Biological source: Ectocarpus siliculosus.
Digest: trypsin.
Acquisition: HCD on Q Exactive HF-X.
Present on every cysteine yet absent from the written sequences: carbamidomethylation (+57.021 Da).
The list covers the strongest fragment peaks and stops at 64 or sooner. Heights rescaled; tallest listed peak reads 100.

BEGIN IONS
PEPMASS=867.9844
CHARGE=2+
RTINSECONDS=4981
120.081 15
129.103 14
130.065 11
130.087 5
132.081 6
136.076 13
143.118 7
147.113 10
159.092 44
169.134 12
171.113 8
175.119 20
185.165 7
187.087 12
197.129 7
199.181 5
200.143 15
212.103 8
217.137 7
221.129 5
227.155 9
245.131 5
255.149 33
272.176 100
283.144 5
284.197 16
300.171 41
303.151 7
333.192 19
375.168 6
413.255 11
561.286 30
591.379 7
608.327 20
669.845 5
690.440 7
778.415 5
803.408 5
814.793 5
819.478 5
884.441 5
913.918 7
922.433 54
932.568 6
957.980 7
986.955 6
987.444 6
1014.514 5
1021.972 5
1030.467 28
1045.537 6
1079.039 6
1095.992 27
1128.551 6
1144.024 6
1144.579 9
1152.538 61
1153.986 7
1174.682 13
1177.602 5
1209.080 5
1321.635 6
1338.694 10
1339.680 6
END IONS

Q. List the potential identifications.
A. {"GLILGHVELLEPMWK": "99%"}

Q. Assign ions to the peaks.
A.
m/z 147.113: y1
m/z 333.192: y2
m/z 561.286: y4
m/z 803.408: y6
m/z 1045.537: y8
m/z 1338.694: y11
m/z 669.845: y11++
m/z 171.113: b2
m/z 284.197: b3
m/z 690.440: b7
m/z 819.478: b8
m/z 932.568: b9
m/z 1174.682: b11
m/z 129.103: y1-H2O
m/z 130.087: y1-NH3
m/z 143.118: a2
m/z 159.092: imm. W